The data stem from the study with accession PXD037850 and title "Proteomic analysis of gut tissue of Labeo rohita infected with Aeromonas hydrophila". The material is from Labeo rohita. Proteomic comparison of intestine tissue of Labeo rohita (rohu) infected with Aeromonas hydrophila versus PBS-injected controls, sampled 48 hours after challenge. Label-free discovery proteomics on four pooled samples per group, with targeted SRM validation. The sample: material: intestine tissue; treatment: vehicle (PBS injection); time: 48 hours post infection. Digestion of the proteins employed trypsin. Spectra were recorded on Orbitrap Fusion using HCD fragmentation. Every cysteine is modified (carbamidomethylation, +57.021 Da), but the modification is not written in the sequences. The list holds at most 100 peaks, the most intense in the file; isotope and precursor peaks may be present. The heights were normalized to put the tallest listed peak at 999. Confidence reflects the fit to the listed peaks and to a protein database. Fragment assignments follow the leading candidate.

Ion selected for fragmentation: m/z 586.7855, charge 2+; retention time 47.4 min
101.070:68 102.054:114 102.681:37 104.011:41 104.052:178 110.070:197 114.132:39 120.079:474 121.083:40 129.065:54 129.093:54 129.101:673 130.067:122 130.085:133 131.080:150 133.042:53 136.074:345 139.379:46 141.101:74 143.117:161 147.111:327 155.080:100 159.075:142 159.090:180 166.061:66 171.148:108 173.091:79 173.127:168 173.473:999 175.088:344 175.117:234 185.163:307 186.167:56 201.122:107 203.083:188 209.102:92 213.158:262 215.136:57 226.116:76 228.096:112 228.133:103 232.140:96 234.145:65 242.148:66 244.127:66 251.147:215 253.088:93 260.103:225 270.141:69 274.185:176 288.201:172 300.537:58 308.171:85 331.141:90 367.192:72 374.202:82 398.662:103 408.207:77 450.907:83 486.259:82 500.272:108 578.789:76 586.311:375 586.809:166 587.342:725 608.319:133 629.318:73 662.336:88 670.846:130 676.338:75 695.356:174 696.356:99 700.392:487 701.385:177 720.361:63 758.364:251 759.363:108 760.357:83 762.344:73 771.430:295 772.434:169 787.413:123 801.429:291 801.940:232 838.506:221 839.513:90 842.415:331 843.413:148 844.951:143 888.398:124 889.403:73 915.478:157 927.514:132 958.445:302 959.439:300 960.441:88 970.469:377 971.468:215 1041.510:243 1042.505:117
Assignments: imm. M (104.052), imm. F (120.079), imm. F isotope (121.083), y1-H2O (129.101), y1-NH3 (130.085), y1 (147.111), a2 (175.088), b2 (203.083), y2 (234.145), b3 (260.103), b4 (331.141), y4 (408.207), y6 (608.319), y7 (695.356), y7 isotope (696.356), y8 (842.415), y8 isotope (843.413), y10 (970.469), y10 isotope (971.468), y11 (1041.510), y11 isotope (1042.505)
Proposed sequence: MAGAFSSLSSSK
Assignment confidence: very strong, 99%
Calculated monoisotopic mass: 1171.5543 Da
Mass error: +1.8 ppm
Neutral mass: 1171.556 Da
Order not fixed by the main ion series: S7-L8